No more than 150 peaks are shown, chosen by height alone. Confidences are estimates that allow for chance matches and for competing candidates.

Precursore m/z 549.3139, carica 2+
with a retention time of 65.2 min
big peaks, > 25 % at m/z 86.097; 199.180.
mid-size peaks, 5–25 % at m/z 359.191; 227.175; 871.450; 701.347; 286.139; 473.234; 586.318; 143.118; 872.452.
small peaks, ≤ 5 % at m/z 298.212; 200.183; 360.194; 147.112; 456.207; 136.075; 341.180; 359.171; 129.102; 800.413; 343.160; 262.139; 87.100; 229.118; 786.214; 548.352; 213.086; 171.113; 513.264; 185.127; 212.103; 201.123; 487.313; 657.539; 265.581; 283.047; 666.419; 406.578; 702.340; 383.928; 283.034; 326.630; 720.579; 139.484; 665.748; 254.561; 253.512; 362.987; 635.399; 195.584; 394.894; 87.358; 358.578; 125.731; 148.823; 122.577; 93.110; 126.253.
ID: IIAVDINPDK
Estimated confidence: high
Monoisotopic mass: 1096.6128 Da
Explained intensity: 85%
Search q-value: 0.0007
Neutral mass: 1096.613 Da
Order not shown by the fragments: none
What each peak is: 147.112 y1, 262.139 y2, 359.191 y3, 473.234 y4, 586.318 y5, 701.347 y6, 800.413 y7, 871.450 y8, 227.175 b2, 298.212 b3, 129.102 y1-H2O, 341.180 y3-H2O, 456.207 y4-NH3, 199.180 a2, 143.118 int(AV-CO), 171.113 int(AV), 185.127 int(IA), 201.123 int(DI-CO), 212.103 int(NP), 213.086 int(PD), 229.118 int(DI), 286.139 int(AVD), 343.160 int(DIN), 86.097 Imm-L/I, 87.100 Imm-L/I isotope, 200.183 a2 isotope, 360.194 y3 isotope, 872.452 y8 isotope

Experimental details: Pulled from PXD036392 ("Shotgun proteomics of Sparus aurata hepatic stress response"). Sample source (organism): Sparus aurata. Conditions of this sample: material: liver; trial: overcrowding; time: 54 days. The proteins were cleaved with trypsin. MS instrument: Q Exactive.